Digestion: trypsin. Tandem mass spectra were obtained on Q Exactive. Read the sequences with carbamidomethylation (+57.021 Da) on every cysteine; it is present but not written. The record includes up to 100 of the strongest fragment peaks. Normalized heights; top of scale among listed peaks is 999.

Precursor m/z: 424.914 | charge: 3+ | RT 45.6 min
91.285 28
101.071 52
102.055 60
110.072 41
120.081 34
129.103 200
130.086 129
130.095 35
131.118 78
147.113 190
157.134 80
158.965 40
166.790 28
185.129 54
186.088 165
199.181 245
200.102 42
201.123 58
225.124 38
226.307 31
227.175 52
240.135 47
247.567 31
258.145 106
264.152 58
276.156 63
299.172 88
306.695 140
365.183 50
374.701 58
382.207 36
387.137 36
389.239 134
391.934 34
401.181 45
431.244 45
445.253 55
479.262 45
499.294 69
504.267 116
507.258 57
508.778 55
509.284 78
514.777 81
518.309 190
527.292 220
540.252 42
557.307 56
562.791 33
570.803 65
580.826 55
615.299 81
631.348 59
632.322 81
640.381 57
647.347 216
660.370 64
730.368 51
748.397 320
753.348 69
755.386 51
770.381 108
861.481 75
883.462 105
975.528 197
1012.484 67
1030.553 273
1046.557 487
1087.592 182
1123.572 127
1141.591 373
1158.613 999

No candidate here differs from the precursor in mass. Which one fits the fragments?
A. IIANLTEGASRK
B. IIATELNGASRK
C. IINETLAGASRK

A: IIANLTEGASRK.

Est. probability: 0.99
Annotation: 147.11 -> y1; 518.31 -> y5; 647.35 -> y6; 748.40 -> y7; 374.70 -> y7++; 861.48 -> y8; 431.24 -> y8++; 975.53 -> y9; 1046.56 -> y10; 227.18 -> b2; 129.10 -> y1-H2O; 130.09 -> y1-NH3; 479.26 -> y9-H2O++; 514.78 -> y10-H2O++; 199.18 -> a2; 299.17 -> internal-IAN; 102.06 -> immonium E
Probably mixed in: LQREIQDIEK [z=3] - 276.16 -> y2; 389.24 -> y3; 504.27 -> y4; 527.29 -> b4; 632.32 -> y5; 640.38 -> b5; 883.46 -> b7; 1030.55 -> y8; 1158.61 -> y9